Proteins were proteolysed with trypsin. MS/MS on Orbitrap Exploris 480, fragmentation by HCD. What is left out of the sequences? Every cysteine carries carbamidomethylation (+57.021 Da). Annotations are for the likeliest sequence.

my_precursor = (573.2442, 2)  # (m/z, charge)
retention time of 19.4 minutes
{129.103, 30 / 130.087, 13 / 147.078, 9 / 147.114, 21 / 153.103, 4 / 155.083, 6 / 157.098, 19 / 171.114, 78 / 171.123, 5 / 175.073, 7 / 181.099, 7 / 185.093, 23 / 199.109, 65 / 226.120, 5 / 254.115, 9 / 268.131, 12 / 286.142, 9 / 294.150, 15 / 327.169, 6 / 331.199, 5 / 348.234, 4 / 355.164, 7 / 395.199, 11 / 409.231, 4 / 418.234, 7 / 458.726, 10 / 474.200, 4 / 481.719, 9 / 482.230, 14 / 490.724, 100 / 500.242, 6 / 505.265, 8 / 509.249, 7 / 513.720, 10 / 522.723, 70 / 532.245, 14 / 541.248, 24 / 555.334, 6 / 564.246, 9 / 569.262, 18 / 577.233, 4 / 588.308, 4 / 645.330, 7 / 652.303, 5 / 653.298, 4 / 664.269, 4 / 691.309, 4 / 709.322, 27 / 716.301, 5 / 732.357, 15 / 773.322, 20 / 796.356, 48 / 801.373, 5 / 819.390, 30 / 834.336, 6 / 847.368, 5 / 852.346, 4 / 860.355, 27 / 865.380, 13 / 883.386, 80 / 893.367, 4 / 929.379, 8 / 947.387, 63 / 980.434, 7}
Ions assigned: y1 +K (147.11); y2 +M(+15.99) (294.15); y3 +T (395.20); y4 +S (482.23); y5 +S (569.26); y6 +M(+15.99) (716.30); y7 +G (773.32); y8 +S (860.36); y9 +S (947.39); y9²⁺ (474.20); y10²⁺ +P (522.72); b2 +TP (199.11); b3 +S (286.14); b6 +SGM(+15.99) (577.23); b7 +S (664.27); b9 +ST (852.35); y1-H2O (129.10); y1-NH3 (130.09); y3-CH4SO (331.20); y4-CH4SO (418.23); y5-CH4SO (505.27); y6-CH4SO (652.30); y7-CH4SO (709.32); y8-CH4SO (796.36); y9-CH4SO (883.39); y9-H2O (929.38); y10-CH4SO²⁺ (490.72); y10-H2O²⁺ (513.72); b2-H2O (181.10); b3-H2O (268.13); b4-H2O (355.16); b9-H2O (834.34); a2 (171.11); p-CH4SO²⁺ (541.25); p-H2O²⁺ (564.25); SS-CO internal (147.08); PS-CO internal (157.10); SS internal (175.07); PS internal (185.09)
Peptide call: TPSSGM(+15.99)SSTM(+15.99)K
Assignment confidence: 0.99
Mods: oxidation on M6 and oxidation on M10
Theoretical neutral mass: 1144.4740 Da
Error: -0.2 ppm
Intensity explained: 82%
Cleavages seen: 10 of 10
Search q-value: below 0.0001
Measured neutral mass: 1144.474 Da
Order not fixed by the main ion series: none